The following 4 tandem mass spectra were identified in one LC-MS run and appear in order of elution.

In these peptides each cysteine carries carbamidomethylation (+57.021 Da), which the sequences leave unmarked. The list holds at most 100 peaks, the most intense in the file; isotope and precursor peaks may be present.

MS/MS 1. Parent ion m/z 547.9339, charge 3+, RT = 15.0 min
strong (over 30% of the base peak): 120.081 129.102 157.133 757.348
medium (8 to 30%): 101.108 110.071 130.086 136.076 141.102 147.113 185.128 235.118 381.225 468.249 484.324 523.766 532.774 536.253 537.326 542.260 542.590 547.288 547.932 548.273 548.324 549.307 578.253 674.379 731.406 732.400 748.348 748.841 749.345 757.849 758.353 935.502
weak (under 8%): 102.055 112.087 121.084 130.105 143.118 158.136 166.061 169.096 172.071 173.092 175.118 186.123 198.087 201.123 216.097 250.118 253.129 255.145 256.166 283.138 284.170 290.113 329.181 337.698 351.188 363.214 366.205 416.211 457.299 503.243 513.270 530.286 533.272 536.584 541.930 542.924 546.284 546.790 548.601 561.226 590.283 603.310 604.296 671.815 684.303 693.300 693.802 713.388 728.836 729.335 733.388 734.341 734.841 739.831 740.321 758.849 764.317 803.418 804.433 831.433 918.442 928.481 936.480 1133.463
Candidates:
- KGNYDEGFGHRPHK	99%
Mods: none
Elemental formula: C72H104N24O21
Mass error: -0.6 ppm
Protein match: LIM domain and actin-binding protein 1 (LIMA1, Q9UHB6)
Protein positions: 449-462
Organism: Homo sapiens
Assignments: [(101.108, "a1"), (102.055, "E immonium"), (110.071, "H immonium"), (112.087, "R-17 immonium"), (120.081, "F immonium"), (121.084, "F immonium iso1"), (129.102, "y1-18"), (130.086, "y1-17"), (130.105, "y1-18 iso1"), (136.076, "Y immonium"), (147.113, "y1"), (169.096, "b2-17"), (172.071, "internal-GN"), (186.123, "b2"), (235.118, "internal-PH"), (283.138, "b3-17"), (284.170, "y2"), (329.181, "y5-17^2"), (337.698, "y5^2"), (351.188, "internal-GHR"), (363.214, "y3-18"), (366.205, "y6^2"), (381.225, "y3"), (468.249, "y8^2"), (523.766, "y9-18^2"), (532.774, "y9^2"), (533.272, "y9^2 iso1"), (537.326, "y4"), (541.930, "p-18^3"), (542.260, "p-17^3"), (542.590, "p-17^3 iso1"), (542.924, "p-17^3 iso2"), (547.932, "p^3"), (561.226, "b5-17"), (578.253, "b5"), (590.283, "y10^2"), (671.815, "y11^2"), (674.379, "y5"), (728.836, "y12^2"), (729.335, "y12^2 iso1"), (731.406, "y6"), (739.831, "b13-17^2"), (748.348, "b13^2"), (748.841, "y13-17^2"), (749.345, "y13-17^2 iso1"), (757.348, "y13^2"), (757.849, "y13^2 iso1"), (758.353, "y13^2 iso2"), (758.849, "y13^2 iso3"), (764.317, "b7"), (935.502, "y8")]

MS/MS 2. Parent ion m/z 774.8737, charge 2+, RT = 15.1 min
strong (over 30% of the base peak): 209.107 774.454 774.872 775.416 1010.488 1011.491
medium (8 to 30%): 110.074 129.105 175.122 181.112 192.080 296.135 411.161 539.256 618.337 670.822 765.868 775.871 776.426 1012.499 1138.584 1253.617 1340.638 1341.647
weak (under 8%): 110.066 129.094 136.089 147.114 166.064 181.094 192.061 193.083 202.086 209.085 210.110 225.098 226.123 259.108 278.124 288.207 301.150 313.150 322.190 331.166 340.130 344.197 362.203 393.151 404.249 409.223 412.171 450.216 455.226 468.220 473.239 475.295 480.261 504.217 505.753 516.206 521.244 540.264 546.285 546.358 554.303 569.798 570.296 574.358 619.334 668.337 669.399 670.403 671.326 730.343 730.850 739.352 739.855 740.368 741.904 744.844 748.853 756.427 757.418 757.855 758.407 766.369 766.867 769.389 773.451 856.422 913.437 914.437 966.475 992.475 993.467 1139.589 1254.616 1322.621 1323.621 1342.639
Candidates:
- AHSDKPGSTSTASFR	99%
Mods: none
Elemental formula: C64H101N21O24
Mass error: +0.0 ppm
Protein match: Vesicle-associated membrane protein-associated protein A (VAPA, Q9P0L0)
Protein positions: 207-221
Organism: Homo sapiens
Assignments: [(110.074, "H immonium"), (175.122, "y1"), (181.112, "a2"), (209.107, "b2"), (210.110, "b2 iso1"), (225.098, "internal-HS"), (278.124, "b3-18"), (296.135, "b3"), (322.190, "y2"), (393.151, "b4-18"), (409.223, "y3"), (411.161, "b4"), (468.220, "internal-HSDK"), (480.261, "y4"), (505.753, "y10^2"), (521.244, "b5-18"), (539.256, "b5"), (540.264, "b5 iso1"), (569.798, "y11^2"), (570.296, "y11^2 iso1"), (668.337, "y6"), (670.822, "y13^2"), (671.326, "y13^2 iso1"), (730.343, "y14-18^2"), (730.850, "y14-17^2"), (739.352, "y14^2"), (739.855, "y14^2 iso1"), (765.868, "p-18^2"), (766.369, "p-18^2 iso1"), (766.867, "p-18^2 iso2"), (769.389, "y7"), (774.872, "p^2"), (856.422, "y8"), (913.437, "y9"), (914.437, "y9 iso1"), (992.475, "y10-18"), (1010.488, "y10"), (1011.491, "y10 iso1"), (1012.499, "y10 iso2"), (1138.584, "y11"), (1139.589, "y11 iso1"), (1253.617, "y12"), (1254.616, "y12 iso1"), (1322.621, "y13-18"), (1323.621, "y13-18 iso1"), (1340.638, "y13"), (1341.647, "y13 iso1"), (1342.639, "y13 iso2")]

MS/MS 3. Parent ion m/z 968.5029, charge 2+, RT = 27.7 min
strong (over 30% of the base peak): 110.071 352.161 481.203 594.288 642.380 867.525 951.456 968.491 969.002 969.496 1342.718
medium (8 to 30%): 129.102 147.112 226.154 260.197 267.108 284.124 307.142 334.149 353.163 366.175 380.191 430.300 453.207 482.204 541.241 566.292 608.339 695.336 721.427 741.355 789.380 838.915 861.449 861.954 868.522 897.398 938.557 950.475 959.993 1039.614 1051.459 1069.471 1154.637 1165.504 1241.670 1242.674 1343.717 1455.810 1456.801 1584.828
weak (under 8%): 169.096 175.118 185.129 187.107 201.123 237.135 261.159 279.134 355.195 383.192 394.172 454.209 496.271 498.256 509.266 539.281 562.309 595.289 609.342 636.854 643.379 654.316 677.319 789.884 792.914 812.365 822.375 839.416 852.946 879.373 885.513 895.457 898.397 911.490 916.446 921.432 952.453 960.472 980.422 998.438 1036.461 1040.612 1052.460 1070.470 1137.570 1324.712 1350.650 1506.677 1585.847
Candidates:
- DVHEITSDTAPKPDAVLK	99%
Mods: none
Elemental formula: C84H138N22O30
Mass error: -1.9 ppm
Protein match: AT-rich interactive domain-containing protein 4B (ARID4B, Q4LE39)
Protein positions: 229-246
Organism: Homo sapiens
Assignments: [(110.071, "H immonium"), (129.102, "y1-18"), (147.112, "y1"), (169.096, "internal-AP"), (187.107, "a2"), (226.154, "internal-PK"), (237.135, "internal-VH"), (260.197, "y2"), (267.108, "internal-HE"), (284.124, "internal-PDA"), (334.149, "b3-18"), (352.161, "b3"), (353.163, "b3 iso1"), (366.175, "internal-VHE"), (380.191, "internal-HEI"), (383.192, "internal-PDAV"), (430.300, "y4"), (453.207, "a4"), (454.209, "a4 iso1"), (481.203, "b4"), (482.204, "b4 iso1"), (566.292, "a5"), (594.288, "b5"), (595.289, "b5 iso1"), (608.339, "internal-PKPDAV"), (609.342, "internal-PKPDAV iso1"), (642.380, "y6"), (643.379, "y6 iso1"), (677.319, "b6-18"), (695.336, "b6"), (789.380, "b15^2"), (789.884, "b15^2 iso1"), (792.914, "y15^2"), (838.915, "b16^2"), (839.416, "b16^2 iso1"), (852.946, "y16-17^2"), (861.449, "y16^2"), (861.954, "y16^2 iso1"), (867.525, "y8"), (868.522, "y8 iso1"), (879.373, "b8-18"), (895.457, "b17^2"), (897.398, "b8"), (898.397, "b8 iso1"), (938.557, "y9"), (959.993, "p-17^2"), (980.422, "b9-18"), (998.438, "b9"), (1039.614, "y10"), (1040.612, "y10 iso1"), (1051.459, "b10-18"), (1052.460, "b10-18 iso1"), (1069.471, "b10"), (1070.470, "b10 iso1"), (1154.637, "y11"), (1241.670, "y12"), (1242.674, "y12 iso1"), (1324.712, "y13-18"), (1342.718, "y13"), (1343.717, "y13 iso1"), (1455.810, "y14"), (1506.677, "b14"), (1584.828, "y15")]

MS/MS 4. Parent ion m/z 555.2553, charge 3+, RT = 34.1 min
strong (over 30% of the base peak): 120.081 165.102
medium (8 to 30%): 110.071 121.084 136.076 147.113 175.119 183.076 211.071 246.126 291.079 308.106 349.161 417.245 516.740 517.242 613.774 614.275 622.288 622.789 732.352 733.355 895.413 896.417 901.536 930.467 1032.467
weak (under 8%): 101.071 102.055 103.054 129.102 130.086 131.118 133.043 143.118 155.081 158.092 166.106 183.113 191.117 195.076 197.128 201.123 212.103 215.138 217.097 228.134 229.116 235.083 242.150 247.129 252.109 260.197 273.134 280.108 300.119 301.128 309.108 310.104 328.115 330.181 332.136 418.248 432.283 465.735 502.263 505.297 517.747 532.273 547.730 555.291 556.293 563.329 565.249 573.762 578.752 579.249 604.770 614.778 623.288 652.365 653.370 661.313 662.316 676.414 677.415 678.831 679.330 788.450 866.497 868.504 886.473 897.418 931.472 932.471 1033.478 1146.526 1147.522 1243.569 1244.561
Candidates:
- FCIPNHYAEDLER	99%
Mods: only the fixed ones
Elemental formula: C73H106N20O23S
Mass error: -1.2 ppm
Protein match: Hypoxanthine-guanine phosphoribosyltransferase (HPRT1, P00492)
Protein positions: 22-34
Organism: Homo sapiens
Assignments: [(102.055, "E immonium"), (110.071, "H immonium"), (120.081, "F immonium"), (121.084, "F immonium iso1"), (133.043, "C(cam) immonium"), (136.076, "Y immonium"), (158.092, "y1-17"), (175.119, "y1"), (201.123, "internal-DL-28"), (212.103, "internal-PN"), (229.116, "internal-DL"), (252.109, "internal-NH"), (273.134, "internal-HY-28"), (280.108, "a2"), (301.128, "internal-HY"), (308.106, "b2"), (309.108, "b2 iso1"), (349.161, "internal-PNH"), (417.245, "y3"), (418.248, "y3 iso1"), (516.740, "y8^2"), (517.242, "y8^2 iso1"), (517.747, "y8^2 iso2"), (532.273, "y4"), (565.249, "y9-17^2"), (573.762, "y9^2"), (613.774, "y10-17^2"), (614.275, "y10-17^2 iso1"), (614.778, "y10-17^2 iso2"), (622.288, "y10^2"), (622.789, "y10^2 iso1"), (623.288, "y10^2 iso2"), (661.313, "y5"), (662.316, "y5 iso1"), (678.831, "y11^2"), (679.330, "y11^2 iso1"), (732.352, "y6"), (733.355, "y6 iso1"), (895.413, "y7"), (896.417, "y7 iso1"), (897.418, "y7 iso2"), (1032.467, "y8"), (1033.478, "y8 iso1"), (1146.526, "y9"), (1147.522, "y9 iso1"), (1243.569, "y10")]

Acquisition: Species sampled: Homo sapiens. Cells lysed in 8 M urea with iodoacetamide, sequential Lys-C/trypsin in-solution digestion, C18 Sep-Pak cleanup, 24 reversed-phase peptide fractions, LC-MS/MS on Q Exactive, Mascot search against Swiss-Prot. Recorded for this sample: run type: fraction series; strain: MHCC97H; material: cells; health: hepatocellular carcinoma; method: Q Exactive, data-dependent LC-MS/MS. The fragments were produced by HCD.